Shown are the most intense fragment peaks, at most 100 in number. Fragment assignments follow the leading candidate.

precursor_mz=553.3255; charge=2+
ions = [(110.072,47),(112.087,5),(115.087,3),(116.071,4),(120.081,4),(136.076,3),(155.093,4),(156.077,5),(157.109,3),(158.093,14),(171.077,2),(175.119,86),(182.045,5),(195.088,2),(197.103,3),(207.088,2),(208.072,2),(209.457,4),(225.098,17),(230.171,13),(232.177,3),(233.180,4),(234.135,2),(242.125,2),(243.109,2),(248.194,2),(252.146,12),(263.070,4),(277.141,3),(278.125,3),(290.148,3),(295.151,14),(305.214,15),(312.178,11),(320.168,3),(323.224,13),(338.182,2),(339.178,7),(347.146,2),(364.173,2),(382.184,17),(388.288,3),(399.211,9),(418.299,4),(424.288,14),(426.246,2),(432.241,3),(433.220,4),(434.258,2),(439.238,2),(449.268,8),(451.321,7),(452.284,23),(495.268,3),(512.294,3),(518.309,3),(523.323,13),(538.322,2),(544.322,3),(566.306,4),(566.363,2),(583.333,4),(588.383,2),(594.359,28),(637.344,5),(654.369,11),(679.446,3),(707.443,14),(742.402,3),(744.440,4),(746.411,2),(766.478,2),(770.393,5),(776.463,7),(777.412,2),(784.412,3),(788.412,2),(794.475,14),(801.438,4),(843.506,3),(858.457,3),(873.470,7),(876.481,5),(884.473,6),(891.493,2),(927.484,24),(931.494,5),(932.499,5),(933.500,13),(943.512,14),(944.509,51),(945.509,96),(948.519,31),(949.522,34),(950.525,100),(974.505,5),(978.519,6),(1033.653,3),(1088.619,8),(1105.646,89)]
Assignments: {"175.119": "y1 +R", "312.178": "y2 +H", "399.211": "y3 +S", "512.294": "y4 +I", "583.333": "y5 +A", "654.369": "y6 +A", "452.284": "b1 +[TMTpro]-F", "523.323": "b2 +A", "594.359": "b3 +A", "707.443": "b4 +I", "794.475": "b5 +S", "157.109": "y1-H2O", "158.093": "y1-NH3", "295.151": "y2-NH3", "382.184": "y3-NH3", "495.268": "y4-NH3", "566.306": "y5-NH3", "637.344": "y6-NH3", "776.463": "b5-H2O", "424.288": "a1", "566.363": "a3", "679.446": "a4", "766.478": "a5", "544.322": "precursor-H2O++", "1105.646": "precursor", "338.182": "int(ISH)", "110.072": "H immonium", "112.087": "R-NH3 immonium", "120.081": "F immonium", "305.214": "tag ion"}
Interpretation: [TMTpro]-FAAISHR - 0.98
Modified residues: a TMTpro tag on the N-terminus
Theoretical neutral mass: 1104.6365 Da
Cleavages seen: 6 of 6
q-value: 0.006
Source protein: Dystrophin (DMD, P11532)
Species: Homo sapiens
Observed mass: 1104.636 Da
Residues whose order the peaks leave open: none

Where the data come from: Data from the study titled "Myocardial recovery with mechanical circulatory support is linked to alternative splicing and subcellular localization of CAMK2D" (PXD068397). Taxon: Homo sapiens. The protein sample was treated with trypsin for digestion. MS used: Q Exactive HF-X. Fragment peaks have been charge-reduced to 1+ wherever their charge could be determined.